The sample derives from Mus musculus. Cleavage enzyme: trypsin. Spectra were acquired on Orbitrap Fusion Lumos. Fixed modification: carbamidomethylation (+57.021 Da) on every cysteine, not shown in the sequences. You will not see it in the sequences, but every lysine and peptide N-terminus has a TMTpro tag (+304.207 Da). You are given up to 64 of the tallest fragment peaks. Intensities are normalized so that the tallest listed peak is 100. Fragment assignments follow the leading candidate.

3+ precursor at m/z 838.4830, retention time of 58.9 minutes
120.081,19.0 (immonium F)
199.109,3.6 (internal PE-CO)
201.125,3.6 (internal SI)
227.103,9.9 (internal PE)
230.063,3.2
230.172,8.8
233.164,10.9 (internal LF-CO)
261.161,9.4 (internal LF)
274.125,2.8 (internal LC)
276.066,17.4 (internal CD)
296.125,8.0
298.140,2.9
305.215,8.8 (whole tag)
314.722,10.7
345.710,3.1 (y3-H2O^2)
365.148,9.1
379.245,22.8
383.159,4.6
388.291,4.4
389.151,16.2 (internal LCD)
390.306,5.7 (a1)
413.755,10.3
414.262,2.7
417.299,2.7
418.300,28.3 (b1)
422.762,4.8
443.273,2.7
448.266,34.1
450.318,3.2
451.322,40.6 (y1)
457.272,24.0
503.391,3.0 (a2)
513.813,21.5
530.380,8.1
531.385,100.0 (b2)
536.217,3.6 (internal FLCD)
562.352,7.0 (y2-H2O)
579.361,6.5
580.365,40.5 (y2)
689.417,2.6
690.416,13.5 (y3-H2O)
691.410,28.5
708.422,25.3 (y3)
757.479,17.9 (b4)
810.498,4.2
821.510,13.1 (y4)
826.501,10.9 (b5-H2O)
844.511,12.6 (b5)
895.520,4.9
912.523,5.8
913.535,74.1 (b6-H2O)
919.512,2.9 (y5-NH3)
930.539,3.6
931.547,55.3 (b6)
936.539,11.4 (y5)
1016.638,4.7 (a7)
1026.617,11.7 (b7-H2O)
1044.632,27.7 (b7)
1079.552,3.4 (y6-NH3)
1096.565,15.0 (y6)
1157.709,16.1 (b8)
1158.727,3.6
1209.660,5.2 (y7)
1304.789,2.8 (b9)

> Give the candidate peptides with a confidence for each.
ILPESSILFLCDLQEK
Certainty: 99%